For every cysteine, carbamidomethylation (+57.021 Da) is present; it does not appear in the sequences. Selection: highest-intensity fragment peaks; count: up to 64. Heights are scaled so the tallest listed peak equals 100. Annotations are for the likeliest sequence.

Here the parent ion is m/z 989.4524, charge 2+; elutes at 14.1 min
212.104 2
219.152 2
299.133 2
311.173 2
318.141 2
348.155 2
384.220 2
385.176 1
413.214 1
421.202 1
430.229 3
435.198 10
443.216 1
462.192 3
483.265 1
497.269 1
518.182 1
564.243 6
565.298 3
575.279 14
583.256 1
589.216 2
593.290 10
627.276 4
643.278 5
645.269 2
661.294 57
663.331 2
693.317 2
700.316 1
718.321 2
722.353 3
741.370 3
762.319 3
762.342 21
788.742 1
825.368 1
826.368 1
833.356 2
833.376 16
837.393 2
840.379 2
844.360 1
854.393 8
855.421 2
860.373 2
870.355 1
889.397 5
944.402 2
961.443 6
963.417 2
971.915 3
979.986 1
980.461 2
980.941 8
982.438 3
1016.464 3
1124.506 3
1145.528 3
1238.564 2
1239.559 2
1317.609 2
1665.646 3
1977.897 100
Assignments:
- y3 +CQK, 435.198
- y4 +E, 564.243
- y5 +P, 661.294
- y6 +T, 762.342
- y7 +A, 833.376
- y8 +Q, 961.443
- y9 +Y, 1124.506
- y10 +N, 1238.564
- y11^2+ +F, 693.317
- y13^2+ +TY, 825.368
- y14^2+ +Q, 889.397
- b4, 430.229
- b5 +Y, 593.290
- b7 +FN, 854.393
- b9 +YQ, 1145.528
- b11 +AT, 1317.609
- y5-18, 643.278
- y8-17, 944.402
- b3-18, 311.173
- b5-18, 575.279
- b6-18, 722.353
- b7-17, 837.393
- a5, 565.298
- parent-18^2+, 980.461
- parent-17^2+, 980.941
- parent, 1977.897
- y10 M+1, 1239.559
Hits:
1. ISQTYFNYQATPECQK (near certain, 99%)
Chemical formula: C87H128N22O29S
Theoretical neutral mass: 1976.8938 Da
Share of listed intensity explained: 82%
Bonds covered: 12 of 15
Protein: Vacuolar cation-chloride cotransporter 1 (VHC1, P38329)
Position in protein: 33-48
Protein's organism: Saccharomyces cerevisiae
Precursor neutral mass: 1976.890 Da
Order taken from the database: I1-S2, C14-K16

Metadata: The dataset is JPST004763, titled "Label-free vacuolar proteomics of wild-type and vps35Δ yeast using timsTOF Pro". The sample derives from Saccharomyces cerevisiae. The sample: strain: BY4741; material: isolated vacuoles; genotype: vps35 deletion; time: stationary phase. Protein digestion was performed with trypsin. The measurements were made on timsTOF Pro.